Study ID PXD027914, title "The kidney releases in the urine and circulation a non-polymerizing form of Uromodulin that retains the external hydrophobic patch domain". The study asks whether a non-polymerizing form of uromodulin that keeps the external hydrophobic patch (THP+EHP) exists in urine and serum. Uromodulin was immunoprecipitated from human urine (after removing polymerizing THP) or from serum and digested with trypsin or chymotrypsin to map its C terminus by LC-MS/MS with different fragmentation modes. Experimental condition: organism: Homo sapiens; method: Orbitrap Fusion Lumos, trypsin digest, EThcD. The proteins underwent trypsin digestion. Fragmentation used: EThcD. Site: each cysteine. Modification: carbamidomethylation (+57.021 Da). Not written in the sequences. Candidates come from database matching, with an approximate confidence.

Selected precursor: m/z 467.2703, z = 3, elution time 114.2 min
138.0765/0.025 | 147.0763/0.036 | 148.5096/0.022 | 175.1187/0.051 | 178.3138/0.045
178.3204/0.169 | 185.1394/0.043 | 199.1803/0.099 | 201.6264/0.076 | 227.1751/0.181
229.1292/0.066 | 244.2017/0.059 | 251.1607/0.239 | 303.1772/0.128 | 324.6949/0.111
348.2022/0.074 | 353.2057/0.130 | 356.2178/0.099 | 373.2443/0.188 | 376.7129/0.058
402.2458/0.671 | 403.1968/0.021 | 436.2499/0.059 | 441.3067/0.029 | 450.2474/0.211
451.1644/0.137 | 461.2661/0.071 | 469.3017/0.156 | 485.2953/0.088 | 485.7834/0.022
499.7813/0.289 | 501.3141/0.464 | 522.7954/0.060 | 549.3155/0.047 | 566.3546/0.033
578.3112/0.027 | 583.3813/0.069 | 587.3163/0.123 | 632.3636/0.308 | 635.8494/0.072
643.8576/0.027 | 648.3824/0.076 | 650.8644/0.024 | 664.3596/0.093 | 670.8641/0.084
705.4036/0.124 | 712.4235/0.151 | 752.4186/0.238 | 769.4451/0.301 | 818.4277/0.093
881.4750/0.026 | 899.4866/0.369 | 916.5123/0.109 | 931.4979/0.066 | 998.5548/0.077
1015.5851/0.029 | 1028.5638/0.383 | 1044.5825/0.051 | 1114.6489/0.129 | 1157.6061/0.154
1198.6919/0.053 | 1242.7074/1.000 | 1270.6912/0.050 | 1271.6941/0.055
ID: LLEIPEGFVVQR (50%); alternatively LLELPEGFVVQR (50%)
The I/L forms fit the peaks equally well.
Precursor neutral mass: 1398.789 Da
What each peak is under the best match:
m/z 175.1187: y1
m/z 303.1772: y2
m/z 402.2458: y3
m/z 201.6264: y3^2
m/z 501.3141: y4
m/z 251.1607: y4^2
m/z 648.3824: y5
m/z 324.6949: y5^2
m/z 705.4036: y6
m/z 353.2057: y6^2
m/z 931.4979: y8
m/z 1044.5825: y9
m/z 522.7954: y9^2
m/z 587.3163: y10^2
m/z 643.8576: y11^2
m/z 485.2953: z4
m/z 632.3636: z5
m/z 818.4277: z7
m/z 1028.5638: z9
m/z 1157.6061: z10
m/z 1270.6912: z11
m/z 635.8494: z11^2
m/z 227.1751: b2
m/z 356.2178: b3
m/z 469.3017: b4
m/z 566.3546: b5
m/z 752.4186: b7
m/z 899.4866: b8
m/z 998.5548: b9
m/z 244.2017: c2
m/z 373.2443: c3
m/z 583.3813: c5
m/z 712.4235: c6
m/z 769.4451: c7
m/z 916.5123: c8
m/z 1015.5851: c9
m/z 1114.6489: c10
m/z 1242.7074: c11
m/z 578.3112: y10-H2O^2
m/z 1271.6941: z11+H
m/z 881.4750: b8-H2O
m/z 199.1803: a2
m/z 441.3067: a4
m/z 461.2661: prec-H2O^3